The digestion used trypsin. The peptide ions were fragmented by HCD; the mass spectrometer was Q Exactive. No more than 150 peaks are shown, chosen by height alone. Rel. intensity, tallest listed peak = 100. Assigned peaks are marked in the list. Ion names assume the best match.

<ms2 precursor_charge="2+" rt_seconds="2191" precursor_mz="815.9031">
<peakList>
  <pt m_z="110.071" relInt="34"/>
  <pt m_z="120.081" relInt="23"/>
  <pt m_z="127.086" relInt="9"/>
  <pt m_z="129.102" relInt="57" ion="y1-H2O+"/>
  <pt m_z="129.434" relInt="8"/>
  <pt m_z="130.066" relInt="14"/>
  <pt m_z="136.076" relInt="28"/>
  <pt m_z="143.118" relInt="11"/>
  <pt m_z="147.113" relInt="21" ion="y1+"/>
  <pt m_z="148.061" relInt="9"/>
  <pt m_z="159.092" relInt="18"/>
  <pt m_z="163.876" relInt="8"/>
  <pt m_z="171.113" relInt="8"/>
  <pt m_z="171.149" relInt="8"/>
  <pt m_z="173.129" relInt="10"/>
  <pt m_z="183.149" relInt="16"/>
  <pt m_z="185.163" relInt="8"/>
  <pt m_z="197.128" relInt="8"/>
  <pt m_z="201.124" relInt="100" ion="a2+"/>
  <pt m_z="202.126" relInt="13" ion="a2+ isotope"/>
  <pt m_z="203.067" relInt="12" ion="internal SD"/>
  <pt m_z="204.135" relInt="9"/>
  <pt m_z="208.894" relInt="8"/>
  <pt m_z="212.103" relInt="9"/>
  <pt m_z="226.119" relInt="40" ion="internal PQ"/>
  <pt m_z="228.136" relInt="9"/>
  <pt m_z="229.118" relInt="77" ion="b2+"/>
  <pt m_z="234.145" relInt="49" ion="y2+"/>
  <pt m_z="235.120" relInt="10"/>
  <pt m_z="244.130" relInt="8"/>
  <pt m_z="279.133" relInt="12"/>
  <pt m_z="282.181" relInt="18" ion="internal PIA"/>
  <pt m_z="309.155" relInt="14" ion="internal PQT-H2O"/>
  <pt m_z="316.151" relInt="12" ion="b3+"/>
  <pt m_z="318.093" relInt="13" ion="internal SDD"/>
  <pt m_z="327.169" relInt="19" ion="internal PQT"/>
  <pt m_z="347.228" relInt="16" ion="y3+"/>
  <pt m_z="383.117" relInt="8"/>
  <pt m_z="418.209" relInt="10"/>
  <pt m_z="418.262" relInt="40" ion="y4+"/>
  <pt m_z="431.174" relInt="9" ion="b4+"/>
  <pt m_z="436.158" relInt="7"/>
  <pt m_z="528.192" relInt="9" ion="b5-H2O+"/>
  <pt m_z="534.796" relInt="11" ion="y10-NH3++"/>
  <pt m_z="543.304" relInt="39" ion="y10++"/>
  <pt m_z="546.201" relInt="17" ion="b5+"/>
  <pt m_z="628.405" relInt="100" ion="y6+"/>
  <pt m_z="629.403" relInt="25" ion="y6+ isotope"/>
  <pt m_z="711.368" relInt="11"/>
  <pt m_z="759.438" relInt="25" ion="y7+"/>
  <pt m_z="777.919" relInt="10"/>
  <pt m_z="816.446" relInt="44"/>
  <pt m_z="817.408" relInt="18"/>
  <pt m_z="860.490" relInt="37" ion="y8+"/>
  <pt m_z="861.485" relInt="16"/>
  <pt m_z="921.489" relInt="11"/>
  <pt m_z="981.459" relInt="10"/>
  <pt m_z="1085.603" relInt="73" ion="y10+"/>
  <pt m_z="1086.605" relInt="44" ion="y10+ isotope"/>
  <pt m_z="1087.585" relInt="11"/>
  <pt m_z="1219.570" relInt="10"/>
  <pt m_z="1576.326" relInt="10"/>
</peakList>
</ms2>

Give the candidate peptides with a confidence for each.
VESDDPQTMPIALSK (99%)

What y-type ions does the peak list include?
y1, y2, y3, y4, y6, y7, y8 and y10.

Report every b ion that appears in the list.
b2, b3, b4 and b5.

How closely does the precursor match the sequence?
theoretical_mz=815.9033; error=-0.2 ppm.